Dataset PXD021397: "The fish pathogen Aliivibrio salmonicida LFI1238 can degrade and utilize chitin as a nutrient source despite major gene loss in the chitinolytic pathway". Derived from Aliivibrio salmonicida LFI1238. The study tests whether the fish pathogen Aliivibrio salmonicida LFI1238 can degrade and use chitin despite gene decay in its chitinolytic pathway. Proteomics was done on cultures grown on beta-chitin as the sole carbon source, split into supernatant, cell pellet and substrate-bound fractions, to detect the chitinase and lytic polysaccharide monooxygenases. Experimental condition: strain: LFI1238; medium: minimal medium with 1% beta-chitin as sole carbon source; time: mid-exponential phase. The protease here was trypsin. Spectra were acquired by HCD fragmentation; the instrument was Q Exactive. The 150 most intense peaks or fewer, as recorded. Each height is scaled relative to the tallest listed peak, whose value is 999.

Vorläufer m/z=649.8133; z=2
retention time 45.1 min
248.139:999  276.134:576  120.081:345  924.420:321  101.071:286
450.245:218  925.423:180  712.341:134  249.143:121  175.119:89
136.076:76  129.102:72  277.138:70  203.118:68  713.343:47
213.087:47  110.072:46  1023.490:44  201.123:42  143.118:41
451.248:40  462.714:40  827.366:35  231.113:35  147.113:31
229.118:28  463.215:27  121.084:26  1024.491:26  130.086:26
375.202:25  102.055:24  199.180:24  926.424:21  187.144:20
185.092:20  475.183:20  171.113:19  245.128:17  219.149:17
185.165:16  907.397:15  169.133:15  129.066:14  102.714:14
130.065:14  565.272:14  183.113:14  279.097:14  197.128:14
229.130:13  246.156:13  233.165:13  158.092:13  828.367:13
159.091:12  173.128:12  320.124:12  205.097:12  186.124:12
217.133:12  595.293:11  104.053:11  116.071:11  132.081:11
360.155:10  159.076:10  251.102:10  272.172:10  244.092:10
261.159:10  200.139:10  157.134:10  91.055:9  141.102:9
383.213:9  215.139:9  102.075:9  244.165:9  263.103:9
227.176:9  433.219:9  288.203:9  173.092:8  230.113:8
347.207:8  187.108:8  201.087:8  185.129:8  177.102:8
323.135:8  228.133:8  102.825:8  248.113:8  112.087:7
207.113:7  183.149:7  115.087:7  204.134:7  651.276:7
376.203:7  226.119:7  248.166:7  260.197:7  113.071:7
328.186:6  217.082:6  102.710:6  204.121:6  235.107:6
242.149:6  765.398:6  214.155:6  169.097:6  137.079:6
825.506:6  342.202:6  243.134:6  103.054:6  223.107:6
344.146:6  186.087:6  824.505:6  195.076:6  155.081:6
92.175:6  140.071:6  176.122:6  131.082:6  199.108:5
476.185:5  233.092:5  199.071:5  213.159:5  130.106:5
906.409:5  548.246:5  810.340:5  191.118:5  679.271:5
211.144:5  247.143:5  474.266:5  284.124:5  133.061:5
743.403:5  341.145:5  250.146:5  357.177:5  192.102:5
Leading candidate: (+57.02)-AFVPDFDGFAR 85%
Precursor mass error: +2.2 ppm
Matched intensity: 77%
Taxon: Aliivibrio salmonicida
Observed mass: 1297.612 Da
Explained peaks: a1 at 101.071 | a1 iso1 at 102.075 | imm R-NH3 at 112.087 | imm F at 120.081 | imm F iso1 at 121.084 | b1 at 129.066 | y1-NH3 at 158.092 | int(VP-CO) at 169.133 | y1 at 175.119 | y1 iso1 at 176.122 | int(GF-CO) at 177.102 | int(PD-CO) at 185.092 | int(VP) at 197.128 | int(GF) at 205.097 | int(PD) at 213.087 | int(FV-CO) at 219.149 | y2-NH3 at 229.130 | int(DF-CO) at 235.107 | y2 at 246.156 | int(FV) at 247.143 | a2 at 248.139 | a2 iso1 at 249.143 | a2 iso2 at 250.146 | int(DF) at 263.103 | b2 at 276.134 | b2 iso1 at 277.138 | int(FDG) at 320.124 | a3 at 347.207 | int(PDF) at 360.155 | b3 at 375.202 | b3 iso1 at 376.203 | y4-NH3 at 433.219 | y4 at 450.245 | y4 iso1 at 451.248 | y8 2+ at 462.714 | y8 2+ iso1 at 463.215 | int(PDFD) at 475.183 | int(PDFD) iso1 at 476.185 | y5-NH3 at 548.246 | y5 at 565.272 | int(PDFDGF) at 679.271 | y6 at 712.341 | y6 iso1 at 713.343 | y7-NH3 at 810.340 | y7 at 827.366 | y7 iso1 at 828.367 | y8-NH3 at 907.397 | y8 at 924.420 | y8 iso1 at 925.423 | y8 iso2 at 926.424 | y9 at 1023.490 | y9 iso1 at 1024.491